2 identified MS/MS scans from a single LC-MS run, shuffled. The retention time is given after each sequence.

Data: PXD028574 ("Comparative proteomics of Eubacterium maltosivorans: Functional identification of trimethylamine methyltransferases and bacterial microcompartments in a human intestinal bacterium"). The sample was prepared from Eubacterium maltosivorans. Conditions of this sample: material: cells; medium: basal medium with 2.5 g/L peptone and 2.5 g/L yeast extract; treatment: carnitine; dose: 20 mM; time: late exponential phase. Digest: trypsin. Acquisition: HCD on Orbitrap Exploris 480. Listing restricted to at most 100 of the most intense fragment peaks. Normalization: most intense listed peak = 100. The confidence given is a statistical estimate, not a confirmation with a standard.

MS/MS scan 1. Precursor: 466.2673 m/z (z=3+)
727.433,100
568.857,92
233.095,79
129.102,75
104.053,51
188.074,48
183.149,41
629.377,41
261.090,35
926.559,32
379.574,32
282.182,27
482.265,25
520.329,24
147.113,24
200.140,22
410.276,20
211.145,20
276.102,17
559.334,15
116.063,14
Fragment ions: 104.053 [immonium M], 129.102 [y1-H2O], 147.113 [y1], 183.149 [int PL-CO], 200.140 [int AK], 211.145 [int PL], 233.095 [a2], 261.090 [b2], 282.182 [int PLA], 379.574 [y11+++], 410.276 [int PLAK], 520.329 [y10++], 568.857 [y11++], 727.433 [y7], 926.559 [y9]
Proposed sequence: MEPLAKPAIEAVK - almost certain
Eluted at 18.3 min

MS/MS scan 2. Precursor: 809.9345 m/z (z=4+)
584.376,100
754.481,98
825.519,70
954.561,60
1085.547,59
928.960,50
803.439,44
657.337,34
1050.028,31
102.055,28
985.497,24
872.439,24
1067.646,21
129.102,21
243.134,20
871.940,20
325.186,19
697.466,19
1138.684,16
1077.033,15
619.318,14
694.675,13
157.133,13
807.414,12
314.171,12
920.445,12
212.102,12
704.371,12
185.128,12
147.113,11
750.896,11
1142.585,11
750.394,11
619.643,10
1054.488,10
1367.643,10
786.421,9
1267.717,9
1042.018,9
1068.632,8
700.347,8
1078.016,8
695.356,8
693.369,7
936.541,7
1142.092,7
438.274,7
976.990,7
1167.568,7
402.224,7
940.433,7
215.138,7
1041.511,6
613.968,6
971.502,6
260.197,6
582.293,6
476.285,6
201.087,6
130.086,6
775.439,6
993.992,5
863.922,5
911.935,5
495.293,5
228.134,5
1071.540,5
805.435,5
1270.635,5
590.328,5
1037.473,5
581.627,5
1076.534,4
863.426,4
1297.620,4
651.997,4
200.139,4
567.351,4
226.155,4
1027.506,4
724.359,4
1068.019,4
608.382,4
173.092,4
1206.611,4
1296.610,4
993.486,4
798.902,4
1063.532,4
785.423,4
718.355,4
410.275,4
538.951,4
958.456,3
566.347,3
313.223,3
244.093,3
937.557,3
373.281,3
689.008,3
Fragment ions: 102.055 [immonium E], 129.102 [y1-H2O], 130.086 [y1-NH3], 147.113 [y1], 157.133 [a2], 173.092 [int EA-CO], 185.128 [b2], 200.139 [int LN-CO], 201.087 [int EA], 212.102 [int PN], 215.138 [int EL-CO], 226.155 [int PK], 228.134 [int LN], 243.134 [int EL], 244.093 [int NE], 260.197 [y2], 313.223 [b3], 314.171 [int LEA], 325.186 [int LPN], 373.281 [y3], 402.224 [b8++], 438.274 [int LPNL], 476.285 [b4], 567.351 [y5-NH3], 581.627 [b16+++], 584.376 [y5], 590.328 [b5], 619.643 [b17+++], 657.337 [b18+++], 693.369 [b13++], 697.466 [y6], 700.347 [b19+++], 704.371 [b7], 750.394 [b14++], 750.896 [b14++ iso1], 754.481 [y7], 785.423 [b8-H2O], 786.421 [b8-NH3], 798.902 [b15-NH3++], 803.439 [b8], 805.435 [precursor-H2O++++], 807.414 [b15++], 825.519 [y8], 863.426 [b16-NH3++], 863.922 [b16-NH3++ iso1], 871.940 [b16++], 872.439 [b16++ iso1], 920.445 [b17-NH3++], 928.960 [b17++], 936.541 [y9-H2O], 954.561 [y9], 976.990 [b18-NH3++], 985.497 [b18++], 1041.511 [b19-NH3++], 1042.018 [b19-NH3++ iso1], 1050.028 [b19++], 1067.646 [y10], 1076.534 [b20-H2O++], 1077.033 [b20-NH3++], 1085.547 [b20++], 1138.684 [y11], 1142.092 [b21++], 1142.585 [b21++ iso1], 1206.611 [b22++], 1267.717 [y12], 1270.635 [b24++]
Proposed sequence: ALKYNGGVPKDELNNENLEALEAGLPNLLK - almost certain
Eluted at 39.9 min